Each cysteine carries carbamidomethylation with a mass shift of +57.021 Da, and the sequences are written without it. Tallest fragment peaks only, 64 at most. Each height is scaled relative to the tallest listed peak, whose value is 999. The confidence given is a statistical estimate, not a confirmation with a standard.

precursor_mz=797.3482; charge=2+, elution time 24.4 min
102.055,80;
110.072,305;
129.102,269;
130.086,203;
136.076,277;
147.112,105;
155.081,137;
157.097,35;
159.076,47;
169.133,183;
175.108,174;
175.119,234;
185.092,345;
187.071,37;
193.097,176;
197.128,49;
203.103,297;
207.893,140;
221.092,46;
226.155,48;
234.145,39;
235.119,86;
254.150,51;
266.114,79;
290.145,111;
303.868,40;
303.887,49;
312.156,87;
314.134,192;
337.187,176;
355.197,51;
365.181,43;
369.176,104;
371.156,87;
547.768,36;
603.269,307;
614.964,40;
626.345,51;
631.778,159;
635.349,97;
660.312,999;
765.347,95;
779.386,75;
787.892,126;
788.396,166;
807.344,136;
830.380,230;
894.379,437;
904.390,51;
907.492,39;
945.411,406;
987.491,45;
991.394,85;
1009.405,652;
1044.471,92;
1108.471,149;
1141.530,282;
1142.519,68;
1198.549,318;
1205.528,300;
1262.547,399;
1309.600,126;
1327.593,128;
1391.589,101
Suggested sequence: TTEGPVDSM(ox)PCLDR
Reliability: 0.99
Not ruled out: none
Elemental formula: C63H104N18O26S2
Theoretical neutral mass: 1592.6811 Da
Share of listed intensity explained: 71%
Bonds covered: 10 of 13
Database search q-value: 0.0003
Protein: Transforming acidic coiled-coil-containing protein 2 (TACC2, O95359)
Taxon: Homo sapiens
Neutral mass: 1592.682 Da
Order not shown by the fragments: P10-L12
Fragment annotation: 175.119: y1, 290.145: y2, 660.312: y5, 807.344: y6, 894.379: y7, 1009.405: y8, 1108.471: y9, 1205.528: y10, 603.269: y10 2+, 1262.547: y11, 631.778: y11 2+, 1391.589: y12, 203.103: b2, 830.380: y7-CH4SO, 945.411: y8-CH4SO, 991.394: y8-H2O, 1044.471: y9-CH4SO, 1141.530: y10-CH4SO, 1198.549: y11-CH4SO, 1327.593: y12-CH4SO, 185.092: b2-H2O, 314.134: b3-H2O, 371.156: b4-H2O, 175.108: a2, 765.347: precursor-CH4SO 2+, 155.081: internal-GP, 159.076: internal-EG-CO, 169.133: internal-PV-CO, 187.071: internal-EG, 197.128: internal-PV, 254.150: internal-GPV, 312.156: internal-PVD, 369.176: internal-GPVD, 102.055: Imm-E

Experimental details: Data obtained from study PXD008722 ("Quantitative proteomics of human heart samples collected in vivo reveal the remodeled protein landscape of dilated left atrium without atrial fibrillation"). Origin (species): Homo sapiens. The sample: material: right atrium biopsy; clinical group: mitral valve regurgitation; fraction: 7. Cleaved with trypsin. Instrument: Q Exactive (fragmentation by HCD).